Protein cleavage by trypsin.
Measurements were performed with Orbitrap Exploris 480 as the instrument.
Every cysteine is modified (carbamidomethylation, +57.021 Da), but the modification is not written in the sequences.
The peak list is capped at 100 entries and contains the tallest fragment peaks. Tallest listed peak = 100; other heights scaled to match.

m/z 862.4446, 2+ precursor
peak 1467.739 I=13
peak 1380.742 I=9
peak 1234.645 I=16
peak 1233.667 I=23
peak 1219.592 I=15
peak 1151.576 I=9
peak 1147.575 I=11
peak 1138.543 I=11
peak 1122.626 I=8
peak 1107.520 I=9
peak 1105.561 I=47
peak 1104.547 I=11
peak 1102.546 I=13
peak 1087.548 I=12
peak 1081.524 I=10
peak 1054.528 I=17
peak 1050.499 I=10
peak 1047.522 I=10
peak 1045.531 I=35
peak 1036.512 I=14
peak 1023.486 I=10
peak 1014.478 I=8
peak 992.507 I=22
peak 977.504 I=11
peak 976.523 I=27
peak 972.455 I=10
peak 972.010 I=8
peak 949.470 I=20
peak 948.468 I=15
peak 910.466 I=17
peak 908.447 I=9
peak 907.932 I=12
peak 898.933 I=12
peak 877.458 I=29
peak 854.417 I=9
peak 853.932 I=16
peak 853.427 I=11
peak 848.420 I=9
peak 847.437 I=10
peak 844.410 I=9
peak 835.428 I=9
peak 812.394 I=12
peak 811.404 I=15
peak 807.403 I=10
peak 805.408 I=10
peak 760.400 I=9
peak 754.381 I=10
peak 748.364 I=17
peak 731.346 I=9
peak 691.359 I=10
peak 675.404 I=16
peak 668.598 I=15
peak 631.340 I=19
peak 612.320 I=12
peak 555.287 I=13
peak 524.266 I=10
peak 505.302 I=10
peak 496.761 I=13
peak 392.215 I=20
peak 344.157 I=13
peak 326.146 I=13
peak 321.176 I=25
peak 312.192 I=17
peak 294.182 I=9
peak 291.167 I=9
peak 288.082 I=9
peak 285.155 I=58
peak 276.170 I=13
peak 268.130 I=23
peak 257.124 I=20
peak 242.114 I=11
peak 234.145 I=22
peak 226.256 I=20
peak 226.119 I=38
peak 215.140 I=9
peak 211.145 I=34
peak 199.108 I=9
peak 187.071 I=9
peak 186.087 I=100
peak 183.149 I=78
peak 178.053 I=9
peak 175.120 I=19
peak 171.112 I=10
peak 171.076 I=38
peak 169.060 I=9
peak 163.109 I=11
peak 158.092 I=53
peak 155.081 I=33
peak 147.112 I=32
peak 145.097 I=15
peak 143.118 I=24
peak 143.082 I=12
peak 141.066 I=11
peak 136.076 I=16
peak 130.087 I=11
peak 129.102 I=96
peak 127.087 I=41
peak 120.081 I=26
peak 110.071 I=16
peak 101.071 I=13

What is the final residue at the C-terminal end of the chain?
That is lysine (K).

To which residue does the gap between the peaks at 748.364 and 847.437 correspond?
Gap of 99.073 observed, consistent with residue mass 99.068 for valine (V).

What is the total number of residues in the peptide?
Peptide length = 17 residues.

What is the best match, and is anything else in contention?
NAASFKEVSDGLLASSK
Certainty: firm

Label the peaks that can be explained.
imm(F) = 120.08, y1-H2O = 129.10, y1-NH3 = 130.09, y1 = 147.11, a2 = 158.09, b2-NH3 = 169.06, b2 = 186.09, y2 = 234.15, b3 = 257.12, y3 = 321.18, b4-H2O = 326.15, b4 = 344.16, y4 = 392.22, y5 = 505.30, y7 = 675.40, b7-NH3 = 731.35, b7 = 748.36, b8 = 847.44, parent-H2O^2+ = 853.43, parent-NH3^2+ = 853.93, y9 = 877.46, y10 = 976.52, y11-H2O = 1087.55, y11 = 1105.56, b12 = 1219.59, y12 = 1233.67, y13 = 1380.74

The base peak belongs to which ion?
At m/z 186.087: b2, corresponding to the first 2 residues (NA), charge 1+.

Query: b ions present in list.
b2, b3, b4, b7, b8 and b12.